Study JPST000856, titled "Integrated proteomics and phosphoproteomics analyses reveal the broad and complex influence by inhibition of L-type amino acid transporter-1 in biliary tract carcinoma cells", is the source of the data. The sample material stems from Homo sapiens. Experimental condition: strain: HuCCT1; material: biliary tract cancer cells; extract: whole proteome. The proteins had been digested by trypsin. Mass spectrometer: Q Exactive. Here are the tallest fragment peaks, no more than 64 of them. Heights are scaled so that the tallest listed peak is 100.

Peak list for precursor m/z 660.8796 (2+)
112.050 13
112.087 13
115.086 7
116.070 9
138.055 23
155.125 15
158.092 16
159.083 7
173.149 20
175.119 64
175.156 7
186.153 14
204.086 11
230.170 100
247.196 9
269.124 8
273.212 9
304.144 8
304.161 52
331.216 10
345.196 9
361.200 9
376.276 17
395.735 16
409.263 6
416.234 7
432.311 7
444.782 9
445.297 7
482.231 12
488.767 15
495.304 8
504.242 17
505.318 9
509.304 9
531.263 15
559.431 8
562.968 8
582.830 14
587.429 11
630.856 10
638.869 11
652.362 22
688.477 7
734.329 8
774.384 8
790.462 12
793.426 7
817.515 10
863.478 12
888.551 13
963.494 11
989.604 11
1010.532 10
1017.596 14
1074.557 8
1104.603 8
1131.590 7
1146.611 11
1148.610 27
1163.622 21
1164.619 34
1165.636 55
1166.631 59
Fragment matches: [(112.087, "Imm-R-NH3"), (158.092, "y1-NH3"), (175.119, "y1"), (230.170, "intact tag"), (304.161, "y2"), (444.782, "b4²⁺"), (504.242, "y4"), (509.304, "b5²⁺"), (559.431, "a1"), (587.429, "b1"), (652.362, "parent-NH3²⁺"), (688.477, "b2"), (734.329, "y6"), (817.515, "b3"), (888.551, "b4"), (989.604, "a5"), (1017.596, "b5")]
Candidate sequences:
#1 (tmt)-K(tmt)TEAEER | confident
Modifications: a TMT 6/10/11-plex tag on the N-terminus and a TMT 6/10/11-plex tag on K1
Molecular formula: C50[13C]8H99N13[15N]2O19
Mass error: -0.3 ppm
Bond coverage: 6 of 6
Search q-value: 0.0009
Source protein: Protein RRP5 homolog (PDCD11, Q14690)
Position in protein: 1421-1427